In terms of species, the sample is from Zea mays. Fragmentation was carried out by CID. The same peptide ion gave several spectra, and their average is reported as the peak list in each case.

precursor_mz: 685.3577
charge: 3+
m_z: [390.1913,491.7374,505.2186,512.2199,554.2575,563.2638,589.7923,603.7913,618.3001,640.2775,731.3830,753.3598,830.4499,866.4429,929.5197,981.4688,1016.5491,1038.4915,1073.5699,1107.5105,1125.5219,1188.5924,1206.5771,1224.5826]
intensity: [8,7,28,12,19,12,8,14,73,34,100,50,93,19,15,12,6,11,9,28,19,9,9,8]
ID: C[Carbamidomethyl]THIQLLDGSVVLLDDGAK
Reliability: near certain
Modified residues: carbamidomethylation on C1 | Monoisotopic mass: 2053.0514 Da | Bonds covered: 12 of 18
Peak assignments: 390.1913 (y4); 505.2186 (y5); 618.3001 (y6); 731.3830 (y7); 830.4499 (y8); 929.5197 (y9); 1016.5491 (y10); 1073.5699 (y11); 1188.5924 (y12); 512.2199 (b4); 640.2775 (b5); 753.3598 (b6); 866.4429 (b7); 981.4688 (b8); 1038.4915 (b9); 1125.5219 (b10); 563.2638 (b10++); 1224.5826 (b11); 1107.5105 (b10-H2O); 554.2575 (b10-H2O++); 1206.5771 (b11-H2O); 603.7913 (b11-H2O++)